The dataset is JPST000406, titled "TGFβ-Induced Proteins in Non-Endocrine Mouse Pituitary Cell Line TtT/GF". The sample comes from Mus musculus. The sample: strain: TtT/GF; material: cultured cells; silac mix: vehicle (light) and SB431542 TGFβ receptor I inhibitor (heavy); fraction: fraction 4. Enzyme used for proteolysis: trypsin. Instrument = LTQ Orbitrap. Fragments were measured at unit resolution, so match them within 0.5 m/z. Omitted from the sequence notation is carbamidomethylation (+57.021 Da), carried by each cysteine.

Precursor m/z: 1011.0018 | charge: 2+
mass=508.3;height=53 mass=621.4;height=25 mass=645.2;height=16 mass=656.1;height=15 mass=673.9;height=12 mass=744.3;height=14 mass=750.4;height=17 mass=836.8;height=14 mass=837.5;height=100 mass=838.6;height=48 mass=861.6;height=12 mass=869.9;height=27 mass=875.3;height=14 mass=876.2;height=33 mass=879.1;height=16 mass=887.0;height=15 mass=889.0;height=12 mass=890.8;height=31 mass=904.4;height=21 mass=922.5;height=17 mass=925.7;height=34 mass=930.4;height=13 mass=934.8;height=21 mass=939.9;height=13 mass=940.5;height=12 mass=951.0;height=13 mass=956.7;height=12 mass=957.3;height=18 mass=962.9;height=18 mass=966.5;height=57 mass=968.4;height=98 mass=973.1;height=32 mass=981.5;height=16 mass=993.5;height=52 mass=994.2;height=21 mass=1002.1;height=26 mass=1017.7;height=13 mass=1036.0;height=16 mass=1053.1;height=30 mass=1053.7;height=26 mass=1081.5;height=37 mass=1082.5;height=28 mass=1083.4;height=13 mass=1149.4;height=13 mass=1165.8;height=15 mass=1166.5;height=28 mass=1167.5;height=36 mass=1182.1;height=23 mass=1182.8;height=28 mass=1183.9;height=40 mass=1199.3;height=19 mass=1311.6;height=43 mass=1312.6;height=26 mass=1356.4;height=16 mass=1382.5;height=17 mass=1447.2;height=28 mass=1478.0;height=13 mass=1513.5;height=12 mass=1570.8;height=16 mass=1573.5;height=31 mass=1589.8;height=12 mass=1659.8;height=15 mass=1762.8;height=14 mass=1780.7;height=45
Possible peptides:
1. FTLSCTETLMSELGNIAK[Label:13C(6)], probability 0.99
Molecular formula: C80[13C]6H143N21O30S2; Theoretical neutral mass: 2019.9952 Da; Matched intensity: 44%; Cleavages seen: 11 of 17; From protein: Guanine deaminase (Gda, Q9R111); Protein positions: 214-231; Protein's organism: Mus musculus
Peak labels: y5 (508.3), y6 (621.4), y7 (750.4), y8 (837.5), y8 M+1 (838.6), y16++ (887.0), b8-H2O (922.5), b8 (940.5), y9 (968.4), parent-H2O++ (1002.1), y10 (1081.5), y10 M+1 (1082.5), b10-H2O (1166.5), y11 (1182.8), y12 (1311.6), y12 M+1 (1312.6), b12-H2O (1382.5), b13 (1513.5), b14 (1570.8), y15 (1659.8), b16-NH3 (1780.7)